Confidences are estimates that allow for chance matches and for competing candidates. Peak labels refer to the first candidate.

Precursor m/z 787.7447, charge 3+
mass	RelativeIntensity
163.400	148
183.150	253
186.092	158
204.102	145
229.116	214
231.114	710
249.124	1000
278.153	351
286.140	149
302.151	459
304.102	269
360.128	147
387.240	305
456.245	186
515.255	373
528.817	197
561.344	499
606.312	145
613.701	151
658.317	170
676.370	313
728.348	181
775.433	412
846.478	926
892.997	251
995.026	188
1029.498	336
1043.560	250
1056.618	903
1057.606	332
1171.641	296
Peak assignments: 278.15 y2 +MK | 561.34 y4 +K[Acetyl]I | 676.37 y5 +D | 775.43 y6 +V | 846.48 y7 +A | 1056.62 y9 +PL | 528.82 y9++ | 1171.64 y10 +D | 249.12 a2 | 286.14 int(DK[Acetyl]) | 302.15 int(FPG) | 456.25 int(AVDK[Acetyl]) | 658.32 int(PGFLEN)
Sequence: EFPGFLENQKDPLAVDK[Acetyl]IMK
Chance of being right: 0.90
Modifications: acetylation on K17; Elemental formula: C108H169N25O32S; Monoisotopic mass: 2360.2086 Da; Error: +1.5 ppm; Explained intensity: 56%; Bond coverage: 7 of 19; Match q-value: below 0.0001; Organism: Homo sapiens

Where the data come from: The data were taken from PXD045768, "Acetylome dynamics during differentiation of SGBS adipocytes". Source organism: Homo sapiens. Peptides were produced with trypsin as the protease. For these measurements the instrument was Q Exactive HF.